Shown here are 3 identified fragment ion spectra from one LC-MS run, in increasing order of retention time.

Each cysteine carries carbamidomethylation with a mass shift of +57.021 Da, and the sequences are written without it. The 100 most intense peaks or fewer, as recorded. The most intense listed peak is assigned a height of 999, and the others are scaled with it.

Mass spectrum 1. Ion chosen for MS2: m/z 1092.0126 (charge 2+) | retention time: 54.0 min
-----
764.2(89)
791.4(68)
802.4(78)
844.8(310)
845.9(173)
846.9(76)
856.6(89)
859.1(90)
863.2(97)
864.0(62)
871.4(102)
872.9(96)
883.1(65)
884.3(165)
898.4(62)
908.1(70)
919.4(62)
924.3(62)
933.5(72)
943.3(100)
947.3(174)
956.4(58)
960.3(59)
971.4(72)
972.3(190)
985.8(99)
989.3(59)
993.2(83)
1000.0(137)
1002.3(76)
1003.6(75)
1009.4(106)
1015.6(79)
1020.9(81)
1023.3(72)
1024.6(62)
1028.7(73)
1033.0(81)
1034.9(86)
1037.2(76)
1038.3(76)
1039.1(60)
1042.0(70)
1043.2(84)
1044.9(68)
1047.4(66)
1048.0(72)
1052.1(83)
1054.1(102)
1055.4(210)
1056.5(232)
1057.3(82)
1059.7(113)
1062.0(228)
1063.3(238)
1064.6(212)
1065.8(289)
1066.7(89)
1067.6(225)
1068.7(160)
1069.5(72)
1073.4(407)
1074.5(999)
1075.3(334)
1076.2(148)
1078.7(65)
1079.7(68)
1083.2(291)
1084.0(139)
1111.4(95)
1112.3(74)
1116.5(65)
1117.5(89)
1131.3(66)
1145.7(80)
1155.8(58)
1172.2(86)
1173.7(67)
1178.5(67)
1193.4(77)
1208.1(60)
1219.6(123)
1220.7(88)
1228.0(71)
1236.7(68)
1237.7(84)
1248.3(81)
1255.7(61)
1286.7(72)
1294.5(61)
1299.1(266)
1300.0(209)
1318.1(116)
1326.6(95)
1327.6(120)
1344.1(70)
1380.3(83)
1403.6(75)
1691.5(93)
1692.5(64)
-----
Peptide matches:
#1 QIHLSSDVQIDSGFSAYCR: 90%
Fragment matches: 947.3 -> y8+; 1236.7 -> b11+; 1219.6 -> b11-NH3+; 1083.2 -> parent-H2O++; 1220.7 -> b11-NH3+ iso1

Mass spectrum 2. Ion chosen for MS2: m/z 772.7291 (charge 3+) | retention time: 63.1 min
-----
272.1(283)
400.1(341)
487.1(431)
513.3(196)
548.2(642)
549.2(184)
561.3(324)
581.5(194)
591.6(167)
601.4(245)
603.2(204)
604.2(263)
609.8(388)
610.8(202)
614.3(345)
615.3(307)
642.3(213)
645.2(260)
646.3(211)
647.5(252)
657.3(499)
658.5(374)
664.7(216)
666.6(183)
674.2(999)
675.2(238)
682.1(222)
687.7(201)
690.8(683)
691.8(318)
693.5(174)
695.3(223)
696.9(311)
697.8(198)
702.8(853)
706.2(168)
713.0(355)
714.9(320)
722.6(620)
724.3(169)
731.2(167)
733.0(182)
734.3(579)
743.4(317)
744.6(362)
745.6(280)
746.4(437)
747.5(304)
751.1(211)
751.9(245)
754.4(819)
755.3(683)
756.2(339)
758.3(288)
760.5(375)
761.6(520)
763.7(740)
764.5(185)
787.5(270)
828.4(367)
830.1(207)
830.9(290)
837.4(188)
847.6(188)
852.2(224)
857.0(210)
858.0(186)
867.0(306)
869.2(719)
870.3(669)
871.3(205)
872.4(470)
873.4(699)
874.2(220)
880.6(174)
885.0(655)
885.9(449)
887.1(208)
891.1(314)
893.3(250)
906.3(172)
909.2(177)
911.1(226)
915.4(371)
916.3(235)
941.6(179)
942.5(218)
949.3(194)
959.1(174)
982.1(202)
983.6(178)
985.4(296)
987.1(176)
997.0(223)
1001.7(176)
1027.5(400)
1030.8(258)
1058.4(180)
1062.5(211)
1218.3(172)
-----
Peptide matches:
#1 FREDPIDETDILEETLKPR: 99%
Fragment matches: 272.1 -> y2+ +PR; 400.1 -> y3+ +K; 513.3 -> y4+ +L; 614.3 -> y5+ +T; 743.4 -> y6+ +E; 872.4 -> y7+ +E; 985.4 -> y8+ +L; 885.0 -> y15++; 942.5 -> y16++ +D; 548.2 -> b4+; 645.2 -> b5+ +P; 758.3 -> b6+ +I; 873.4 -> b7+ +D; 609.8 -> b10++ +ETD; 666.6 -> b11++ +I; 787.5 -> b13++ +LE; 852.2 -> b14++ +E; 959.1 -> b16++ +TL; 714.9 -> b18+++ +KP; 722.6 -> y12++ or b12++; 549.2 -> b4+ iso1; 874.2 -> b7+ iso1

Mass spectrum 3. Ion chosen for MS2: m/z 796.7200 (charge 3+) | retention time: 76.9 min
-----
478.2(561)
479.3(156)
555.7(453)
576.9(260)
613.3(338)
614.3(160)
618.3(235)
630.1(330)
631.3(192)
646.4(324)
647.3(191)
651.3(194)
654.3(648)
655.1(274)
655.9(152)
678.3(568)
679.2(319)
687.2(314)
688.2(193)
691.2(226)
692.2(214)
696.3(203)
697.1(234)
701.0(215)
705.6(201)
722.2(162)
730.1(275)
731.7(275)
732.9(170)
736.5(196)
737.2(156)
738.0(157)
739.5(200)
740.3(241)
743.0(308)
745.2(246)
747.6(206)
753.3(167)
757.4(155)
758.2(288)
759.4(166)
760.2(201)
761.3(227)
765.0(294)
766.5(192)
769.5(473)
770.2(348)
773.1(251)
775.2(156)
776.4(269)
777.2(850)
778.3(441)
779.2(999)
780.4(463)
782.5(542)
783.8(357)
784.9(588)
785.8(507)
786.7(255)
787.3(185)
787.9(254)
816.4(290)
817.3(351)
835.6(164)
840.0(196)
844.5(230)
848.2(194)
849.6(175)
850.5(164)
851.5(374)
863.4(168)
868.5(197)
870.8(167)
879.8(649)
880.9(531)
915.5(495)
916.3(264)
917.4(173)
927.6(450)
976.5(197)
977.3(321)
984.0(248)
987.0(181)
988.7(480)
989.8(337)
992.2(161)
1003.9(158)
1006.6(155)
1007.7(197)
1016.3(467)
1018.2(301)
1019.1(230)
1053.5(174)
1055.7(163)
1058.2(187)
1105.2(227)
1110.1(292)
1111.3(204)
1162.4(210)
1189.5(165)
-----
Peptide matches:
#1 GLLQFAGETVM[Oxidation]DPYAQFEVEK: 99%
Fragment matches: 651.3 -> y5+; 779.2 -> y6+ +Q; 613.3 -> y10++; 851.5 -> y14++; 879.8 -> y15++ +G; 915.5 -> y16++ +A; 988.7 -> y17++ +F; 630.1 -> b6+; 687.2 -> b7+ +G; 816.4 -> b8+ +E; 1016.3 -> b10+ +TV; 770.2 -> b14++; 780.4 -> y6+ iso1

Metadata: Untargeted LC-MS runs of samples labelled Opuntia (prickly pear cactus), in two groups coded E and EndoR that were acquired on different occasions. The proteins were cleaved with trypsin. Fragmented using CID. Expect fragment mass errors of up to 0.5 m/z.